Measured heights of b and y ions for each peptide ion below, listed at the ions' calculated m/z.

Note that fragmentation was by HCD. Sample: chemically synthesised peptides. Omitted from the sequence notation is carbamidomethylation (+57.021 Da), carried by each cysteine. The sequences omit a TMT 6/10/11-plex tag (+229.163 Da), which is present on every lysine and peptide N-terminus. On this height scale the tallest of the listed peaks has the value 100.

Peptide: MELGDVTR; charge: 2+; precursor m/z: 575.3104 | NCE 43
175.119	100	y1
276.167	13	y2
361.211	25	b1
375.235	72	y3
490.262	38	y4
547.283	6	y5
603.337	8	b3
660.359	21	b4
775.386	41	b5
789.410	4	y7
874.454	2	b6

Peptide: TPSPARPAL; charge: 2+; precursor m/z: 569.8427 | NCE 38
132.102	1	y1
203.139	3	y2
300.192	36	y3
312.695	2	y6(2+)
331.218	100	b1
404.737	1	y8(2+)
420.250	61	b6(2+)
456.293	3	y4
468.777	2	b7(2+)
504.295	10	b8(2+)
515.303	34	b3
527.330	1	y5
624.383	10	y6
683.393	10	b5
711.415	4	y7
808.468	66	y8
839.494	1	b6
936.546	1	b7

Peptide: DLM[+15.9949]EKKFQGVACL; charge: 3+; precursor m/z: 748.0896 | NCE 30
132.102	9	y1
292.133	100	y2
345.197	75	b1
363.170	23	y3
458.281	16	b2
519.260	5	y5
546.312	7	b5(2+)
605.317	4	b3
647.318	9	y6
724.941	21	b6(2+)
734.359	9	b4
754.955	37	y9(2+)
798.475	11	b7(2+)
819.476	9	y10(2+)
862.505	18	b8(2+)
891.015	9	b9(2+)
940.550	25	b10(2+)
949.536	14	y12(2+)
976.068	33	b11(2+)
1151.644	5	y8

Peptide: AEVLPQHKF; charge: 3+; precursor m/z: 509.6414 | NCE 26
330.705	20	y3(2+)
394.734	1	y4(2+)
430.250	7	b2
443.261	46	y5(2+)
499.803	2	y6(2+)
502.790	14	b7(2+)
523.344	38	y2
529.318	39	b3
549.337	1	y7(2+)
642.402	100	b4
660.403	44	y3
788.462	8	y4
867.514	29	b6
885.514	14	y5

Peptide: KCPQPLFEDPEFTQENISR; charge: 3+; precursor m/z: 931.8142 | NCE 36
175.119	6	y1
262.151	4	y2
294.218	2	b1(2+)
374.233	15	b2(2+)
375.235	2	y3
422.759	5	b3(2+)
486.789	89	b4(2+)
489.278	8	y4
535.315	14	b5(2+)
587.428	8	b1
591.857	43	b6(2+)
610.799	3	y10(2+)
618.321	4	y5
665.391	18	b7(2+)
729.913	13	b8(2+)
746.379	5	y6
747.459	7	b2
787.426	49	b9(2+)
835.952	1	b10(2+)
844.512	1	b3
847.427	12	y7
900.474	11	b11(2+)
972.570	21	b4
974.008	1	b12(2+)
994.495	16	y8
1024.532	2	b13(2+)
1123.538	7	y9
1182.707	3	b6
1220.591	100	y10
1310.162	1	b18(2+)
1329.775	1	b7
1335.618	11	y11
1458.818	2	b8
1464.660	9	y12
1573.845	4	b9
1611.729	9	y13
1724.813	1	y14
1821.865	5	y15

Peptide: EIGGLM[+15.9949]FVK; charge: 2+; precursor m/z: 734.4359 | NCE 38
359.213	100	b1
376.276	73	y1
472.297	35	b2
475.344	24	y2
529.318	15	b3
586.340	26	b4
622.413	24	y3
699.424	31	b5
769.448	3	y4
846.459	4	b6
993.528	3	b7
996.575	3	y7
1092.596	2	b8
1109.659	2	y8

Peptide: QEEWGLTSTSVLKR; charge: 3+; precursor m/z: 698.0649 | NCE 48
175.119	100	y1
266.692	2	y2(2+)
323.234	2	y3(2+)
358.229	93	b1
372.768	2	y4(2+)
416.284	2	y5(2+)
466.808	1	y6(2+)
487.271	71	b2
532.377	6	y2
560.848	1	y8(2+)
616.314	78	b3
645.461	4	y3
645.901	1	y10(2+)
744.529	2	y4
802.393	19	b4
831.561	5	y5
859.415	50	b5
932.609	3	y6
972.499	7	b6
1019.641	5	y7
1073.547	2	b7
1120.689	4	y8
1290.794	3	y10

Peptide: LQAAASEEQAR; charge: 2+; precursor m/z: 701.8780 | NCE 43
175.119	100	y1
246.156	18	y2
343.254	88	b1
374.215	55	y3
471.313	78	b2
503.257	39	y4
542.350	66	b3
613.387	69	b4
632.300	10	y5
684.424	52	b5
719.332	12	y6
771.456	30	b6
790.369	21	y7
861.406	22	y8
900.499	29	b7
932.443	32	y9
1029.541	20	b8
1060.502	36	y10